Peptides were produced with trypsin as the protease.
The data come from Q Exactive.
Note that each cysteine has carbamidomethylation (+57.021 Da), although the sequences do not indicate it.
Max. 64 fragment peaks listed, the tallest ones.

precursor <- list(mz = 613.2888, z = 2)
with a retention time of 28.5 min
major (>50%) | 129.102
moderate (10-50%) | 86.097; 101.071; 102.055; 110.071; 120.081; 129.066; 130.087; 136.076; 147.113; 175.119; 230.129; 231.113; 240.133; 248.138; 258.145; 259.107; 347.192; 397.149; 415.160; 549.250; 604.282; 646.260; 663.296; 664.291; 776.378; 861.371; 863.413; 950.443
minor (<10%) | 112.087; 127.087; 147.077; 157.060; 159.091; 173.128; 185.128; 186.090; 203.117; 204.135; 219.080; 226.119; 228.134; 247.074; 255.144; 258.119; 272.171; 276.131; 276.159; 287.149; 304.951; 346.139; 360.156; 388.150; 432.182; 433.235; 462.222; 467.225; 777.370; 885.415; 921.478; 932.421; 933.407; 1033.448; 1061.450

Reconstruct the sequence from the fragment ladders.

The uncharged mass of the precursor at m/z 613.2888 (2+) is 1224.563 Da.

Stepping through the y ions from the C-terminus, beginning from water plus a proton (19.018):
y1 147.113: +128.095 = K
y2 276.159: +129.046 = E
y3 347.192: +71.033 = A
y4 462.222: +115.030 = D
y5 549.250: +87.028 = S
y6 663.296: +114.046 = N
y7 776.378: +113.082 = L/I
y8 863.413: +87.035 = S
y9 950.443: +87.030 = S
Taking the last y ion from MH+ leaves 275.13 = a gap, perhaps F + Q, or K + M(+15.99)

Together the steps give [275.13 Da]SSLNSDAEK, with each open stretch written as its mass. Any L could be I.

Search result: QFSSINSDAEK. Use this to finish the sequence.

QF weighs 275.127, for the gap of 275.13.
Peptide mass: 1224.562 Da (calculated).

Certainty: 0.99
Ion assignments: immonium L/I = 86.097 | a1 = 101.071 | immonium E = 102.055 | immonium F = 120.081 | y1-H2O = 129.102 | y1-NH3 = 130.087 | y1 = 147.113 | int IN = 228.134 | a2 = 248.138 | b2-H2O = 258.119 | y2-H2O = 258.145 | b2-NH3 = 259.107 | b2 = 276.131 | y2 = 276.159 | b3-NH3 = 346.139 | y3 = 347.192 | b4-H2O = 432.182 | y4 = 462.222 | y5 = 549.250 | precursor-H2O^2+ = 604.282 | y6-NH3 = 646.260 | y6 = 663.296 | y7 = 776.378 | b8-H2O = 861.371 | y8 = 863.413 | b9-H2O = 932.421 | b9-NH3 = 933.407 | y9 = 950.443 | b10-H2O = 1061.450